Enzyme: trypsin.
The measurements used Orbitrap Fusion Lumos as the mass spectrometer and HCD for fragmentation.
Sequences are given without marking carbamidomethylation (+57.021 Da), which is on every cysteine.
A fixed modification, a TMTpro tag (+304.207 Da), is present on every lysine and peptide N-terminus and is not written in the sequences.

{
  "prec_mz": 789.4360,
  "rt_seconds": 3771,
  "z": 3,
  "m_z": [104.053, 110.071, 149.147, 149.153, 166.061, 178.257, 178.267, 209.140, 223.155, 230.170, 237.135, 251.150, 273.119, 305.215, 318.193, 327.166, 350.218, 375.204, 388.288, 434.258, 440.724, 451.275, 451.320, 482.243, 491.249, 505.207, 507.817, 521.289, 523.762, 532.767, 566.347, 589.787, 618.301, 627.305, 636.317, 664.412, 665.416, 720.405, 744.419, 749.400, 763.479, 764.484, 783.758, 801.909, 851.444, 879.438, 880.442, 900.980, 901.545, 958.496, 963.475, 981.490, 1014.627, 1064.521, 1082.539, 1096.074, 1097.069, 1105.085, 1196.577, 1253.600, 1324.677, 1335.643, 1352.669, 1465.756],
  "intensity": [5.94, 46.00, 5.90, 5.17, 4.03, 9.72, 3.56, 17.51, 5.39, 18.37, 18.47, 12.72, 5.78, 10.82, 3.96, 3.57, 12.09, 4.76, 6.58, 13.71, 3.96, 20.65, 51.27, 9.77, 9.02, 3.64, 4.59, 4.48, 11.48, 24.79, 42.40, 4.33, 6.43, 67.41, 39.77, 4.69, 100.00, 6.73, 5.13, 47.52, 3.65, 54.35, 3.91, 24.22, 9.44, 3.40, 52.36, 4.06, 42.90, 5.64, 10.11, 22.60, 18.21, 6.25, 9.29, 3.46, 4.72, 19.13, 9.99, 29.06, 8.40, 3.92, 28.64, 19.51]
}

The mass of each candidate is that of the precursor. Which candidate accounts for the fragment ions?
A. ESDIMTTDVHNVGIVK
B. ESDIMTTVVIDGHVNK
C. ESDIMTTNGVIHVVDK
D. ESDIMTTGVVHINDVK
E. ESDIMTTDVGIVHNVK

(C)
Matched ions (b and y): 9 for A, 9 for B, 23 for C, 11 for D and 9 for E.

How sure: 0.99
Ion assignments:
451.320	y1+
566.347	y2+
665.416	y3+
764.484	y4+
901.545	y5+
451.275	y5++
1014.627	y6+
507.817	y6++
434.258	b1+
521.289	b2+
636.317	b3+
749.400	b4+
880.442	b5+
981.490	b6+
1082.539	b7+
1196.577	b8+
1253.600	b9+
1352.669	b10+
1465.756	b11+
801.909	b12++
851.444	b13++
900.980	b14++
958.496	b15++
618.301	b3-H2O+
963.475	b6-H2O+
1064.521	b7-H2O+
1335.643	b10-NH3+
1324.677	a10+
783.758	precursor-NH3+++
209.140	internal-HV-CO
223.155	internal-IH-CO
237.135	internal-HV
251.150	internal-IH
273.119	internal-TNG
350.218	internal-VIH
104.053	imm M
110.071	imm H
305.215	whole tag